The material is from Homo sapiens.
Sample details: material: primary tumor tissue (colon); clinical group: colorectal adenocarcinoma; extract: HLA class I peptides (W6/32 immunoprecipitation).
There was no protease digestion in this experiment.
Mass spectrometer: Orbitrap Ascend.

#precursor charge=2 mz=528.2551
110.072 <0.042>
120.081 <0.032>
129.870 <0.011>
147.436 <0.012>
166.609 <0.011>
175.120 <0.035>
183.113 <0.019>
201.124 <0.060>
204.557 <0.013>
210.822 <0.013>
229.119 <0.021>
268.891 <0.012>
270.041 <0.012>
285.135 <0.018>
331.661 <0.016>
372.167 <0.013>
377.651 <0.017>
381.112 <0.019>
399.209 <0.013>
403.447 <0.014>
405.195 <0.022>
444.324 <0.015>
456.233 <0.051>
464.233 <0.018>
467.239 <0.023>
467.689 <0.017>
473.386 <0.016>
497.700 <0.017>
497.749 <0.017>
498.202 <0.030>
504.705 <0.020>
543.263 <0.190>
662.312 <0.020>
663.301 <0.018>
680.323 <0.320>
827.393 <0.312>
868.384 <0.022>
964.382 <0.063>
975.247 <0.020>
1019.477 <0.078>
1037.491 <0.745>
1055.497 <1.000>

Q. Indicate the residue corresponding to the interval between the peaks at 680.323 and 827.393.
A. The spacing comes out at 147.070. That corresponds to phenylalanine (F), residue mass 147.068.

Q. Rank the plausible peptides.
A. EVFHSGHSR 99%

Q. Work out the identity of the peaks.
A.
precursor: 1055.497
y6: 680.323
y7: 827.393
y5: 543.263
a2: 201.124
y4: 456.233
imm. H: 110.072
y1: 175.120
imm. F: 120.081
y7-H2O²⁺: 405.195
b2: 229.119
y6-H2O: 662.312
y6-NH3: 663.301
y6-H2O²⁺: 331.661
FHS internal: 372.167
y3: 399.209